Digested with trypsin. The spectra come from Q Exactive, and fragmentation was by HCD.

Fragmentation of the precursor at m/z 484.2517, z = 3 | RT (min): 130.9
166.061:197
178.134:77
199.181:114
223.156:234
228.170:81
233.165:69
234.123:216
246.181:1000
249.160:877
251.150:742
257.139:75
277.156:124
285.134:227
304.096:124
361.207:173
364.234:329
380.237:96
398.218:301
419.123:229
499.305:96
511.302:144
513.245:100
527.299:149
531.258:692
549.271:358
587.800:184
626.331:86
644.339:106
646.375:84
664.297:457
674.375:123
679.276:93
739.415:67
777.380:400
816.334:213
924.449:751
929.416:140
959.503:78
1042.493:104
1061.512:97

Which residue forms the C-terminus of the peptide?
Lysine, K.

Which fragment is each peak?
* 246.181 = y2 +VK
* 361.207 = y3 +D
* 549.271 = y5 +GM
* 664.297 = y6 +D
* 777.380 = y7 +L
* 924.449 = y8 +F
* 1061.512 = y9 +H
* 531.258 = y9^2
* 587.800 = y10^2 +L
* 644.339 = y11^2 +L
* 277.156 = b2 +YL
* 527.299 = b4 +LH
* 674.375 = b5 +F
* 959.503 = b8 +LDG
* 228.170 = y2-18
* 249.160 = a2
* 499.305 = a4
* 646.375 = a5
* 223.156 = internal LH-28
* 251.150 = internal LH
* 257.139 = internal HF-28
* 285.134 = internal HF
* 304.096 = internal DGM
* 364.234 = internal LLH
* 398.218 = internal LHF
* 419.123 = internal DGMD
* 511.302 = internal LLHF
* 513.245 = internal HFLD

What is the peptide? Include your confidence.
#1 YLLHFLDGMDVK: 0.99